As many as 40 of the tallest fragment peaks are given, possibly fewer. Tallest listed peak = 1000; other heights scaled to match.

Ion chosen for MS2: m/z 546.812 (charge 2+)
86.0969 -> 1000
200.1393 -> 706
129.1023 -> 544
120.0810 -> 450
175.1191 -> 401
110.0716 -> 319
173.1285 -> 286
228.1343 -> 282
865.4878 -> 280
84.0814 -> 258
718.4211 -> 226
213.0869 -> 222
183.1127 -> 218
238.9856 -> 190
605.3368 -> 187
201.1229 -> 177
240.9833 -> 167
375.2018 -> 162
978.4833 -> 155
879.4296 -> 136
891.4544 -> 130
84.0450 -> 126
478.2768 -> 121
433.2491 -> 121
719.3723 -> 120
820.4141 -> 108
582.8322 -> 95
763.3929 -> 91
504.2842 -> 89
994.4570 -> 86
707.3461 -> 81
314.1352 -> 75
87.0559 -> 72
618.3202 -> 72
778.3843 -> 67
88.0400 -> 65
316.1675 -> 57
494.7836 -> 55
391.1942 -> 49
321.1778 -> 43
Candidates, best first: {"NLFLTNSRK": "very strong"}
Modified residues: none | Explained intensity: 54% | Protein: Chromatin-remodeling ATPase INO80 (Ino80, Q6ZPV2) | Residues the ladder does not order: N1-L2, N6-K9
Identified fragments:
m/z 84.08: imm. K-NH3
m/z 86.10: imm. L/I
m/z 87.06: a1
m/z 120.08: imm. F
m/z 129.10: y1-H2O
m/z 200.14: a2
m/z 228.13: b2
m/z 375.20: b3
m/z 433.25: y7²⁺
m/z 504.28: y4
m/z 605.34: y5
m/z 718.42: y6
m/z 865.49: y7

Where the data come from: The analysed material came from Mus musculus. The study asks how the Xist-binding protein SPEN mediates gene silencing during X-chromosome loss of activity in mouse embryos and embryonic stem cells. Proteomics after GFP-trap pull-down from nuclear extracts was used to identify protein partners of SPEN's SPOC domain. Conditions of this sample: material: nuclear extract; extract: GFP-trap immunoprecipitate. For digestion, trypsin was used. Instrument: Q Exactive HF-X; fragmentation: HCD.